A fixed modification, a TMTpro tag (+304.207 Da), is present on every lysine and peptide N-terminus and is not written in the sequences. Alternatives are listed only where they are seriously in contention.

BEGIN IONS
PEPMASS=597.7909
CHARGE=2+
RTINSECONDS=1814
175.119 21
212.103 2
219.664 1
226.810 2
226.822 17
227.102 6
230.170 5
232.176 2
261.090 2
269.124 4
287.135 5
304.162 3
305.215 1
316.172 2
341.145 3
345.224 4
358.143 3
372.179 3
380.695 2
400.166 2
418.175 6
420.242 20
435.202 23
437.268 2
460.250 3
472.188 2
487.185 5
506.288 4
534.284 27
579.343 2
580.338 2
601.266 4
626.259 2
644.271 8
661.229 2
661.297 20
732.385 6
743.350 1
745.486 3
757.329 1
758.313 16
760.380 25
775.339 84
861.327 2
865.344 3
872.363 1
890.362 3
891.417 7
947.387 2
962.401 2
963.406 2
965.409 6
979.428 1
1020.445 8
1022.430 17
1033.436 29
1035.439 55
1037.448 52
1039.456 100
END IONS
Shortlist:
* DNPEMER	high
Modified residues: only the fixed ones | Precursor error: +0.1 ppm | Share of listed intensity explained: 47% | Cleavages seen: 5 of 6 | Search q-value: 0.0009
Peak identities:
y1 175.119
y2 304.162
y3 435.202
y5 661.297
y6 775.339
b1 420.242
b2 534.284
b4 760.380
b5 891.417
y2-NH3 287.135
y3-NH3 418.175
y5-NH3 644.271
y6-H2O 757.329
y6-NH3 758.313
b4-NH3 743.350
a2 506.288
a4 732.385
int NP 212.103
int PE 227.102
int EM 261.090
int NPE 341.145
int PEM 358.143
int NPEM 472.188
int PEME 487.185
intact tag 305.215

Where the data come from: Digestion was done with trypsin. The instrument was Orbitrap Fusion Lumos.